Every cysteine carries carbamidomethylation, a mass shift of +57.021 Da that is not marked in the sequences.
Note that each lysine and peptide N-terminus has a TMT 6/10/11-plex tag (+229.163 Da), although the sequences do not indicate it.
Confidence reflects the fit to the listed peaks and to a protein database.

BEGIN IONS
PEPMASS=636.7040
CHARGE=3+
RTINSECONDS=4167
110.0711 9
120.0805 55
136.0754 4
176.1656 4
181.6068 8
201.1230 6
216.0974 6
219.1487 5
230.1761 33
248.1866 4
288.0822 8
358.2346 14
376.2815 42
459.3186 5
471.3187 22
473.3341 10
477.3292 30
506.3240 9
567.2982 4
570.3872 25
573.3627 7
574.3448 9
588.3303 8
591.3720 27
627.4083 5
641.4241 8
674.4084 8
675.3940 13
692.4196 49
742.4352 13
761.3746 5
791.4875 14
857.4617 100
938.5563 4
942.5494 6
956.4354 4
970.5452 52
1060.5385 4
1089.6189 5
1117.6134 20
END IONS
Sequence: QLVGDDLFVTNTK
How sure: secure
Competing matches: nothing close
PTMs: only the fixed ones
Calculated monoisotopic mass: 1907.0770 Da
Mass error: +6.9 ppm
Intensity explained: 81%
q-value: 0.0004
Stretches of unproven order: none
Labelled peaks:
376.28  y1
477.33  y2
591.37  y3
692.42  y4
791.49  y5
938.56  y6
358.23  b1
471.32  b2
570.39  b3
627.41  b4
742.44  b5
857.46  b6
970.55  b7
1117.61  b8
459.32  y2-H2O
573.36  y3-H2O
574.34  y3-NH3
674.41  y4-H2O
675.39  y4-NH3
942.55  a7
1089.62  a8
201.12  int VT
216.10  int TN
120.08  imm. F

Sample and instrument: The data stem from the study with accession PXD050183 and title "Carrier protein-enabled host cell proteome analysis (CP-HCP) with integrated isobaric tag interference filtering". Species of origin: Escherichia coli. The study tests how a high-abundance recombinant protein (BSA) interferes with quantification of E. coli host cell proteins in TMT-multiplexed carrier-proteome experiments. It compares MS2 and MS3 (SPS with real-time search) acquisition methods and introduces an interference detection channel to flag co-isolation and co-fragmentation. Conditions of this sample: strain: DH5-alpha; material: cell lysate digest; medium: LB broth. Digestion of the proteins employed trypsin. Instrument = Orbitrap Fusion; fragmentation = HCD.